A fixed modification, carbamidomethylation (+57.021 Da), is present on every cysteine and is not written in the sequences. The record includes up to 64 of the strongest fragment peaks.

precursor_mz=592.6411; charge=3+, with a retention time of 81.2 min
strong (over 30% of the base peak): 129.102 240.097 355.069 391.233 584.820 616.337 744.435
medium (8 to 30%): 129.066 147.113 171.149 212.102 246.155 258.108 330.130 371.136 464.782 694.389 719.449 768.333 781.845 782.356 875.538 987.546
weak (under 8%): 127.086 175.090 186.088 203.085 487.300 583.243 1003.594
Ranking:
  EQMANAQQGVVTKPFK | 90%
Elemental formula: C77H126N22O24S; Calculated mass: 1774.9036 Da; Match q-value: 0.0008; Species: Pseudomonas putida
Assignments: 129.102 is y1-H2O | 147.113 is y1 | 240.097 is b2-H2O | 258.108 is b2 | 371.136 is b3-H2O | 391.233 is y3 | 694.389 is y13 2+ | 719.449 is y6 | 875.538 is y8 | 1003.594 is y9

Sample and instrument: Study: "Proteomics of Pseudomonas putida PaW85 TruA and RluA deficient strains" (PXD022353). Origin (species): Pseudomonas putida KT2440. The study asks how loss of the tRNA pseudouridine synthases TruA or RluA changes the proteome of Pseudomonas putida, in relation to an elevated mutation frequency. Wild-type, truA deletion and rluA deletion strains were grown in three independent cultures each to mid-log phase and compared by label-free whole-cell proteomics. Sample conditions: strain: PaW85 (KT2440 isogenic); material: whole cells; genotype: truA deletion; medium: M9 glucose + casamino acids; time: mid-log phase. The peptides come from proteins digested with trypsin. The instrument used was LTQ Orbitrap XL.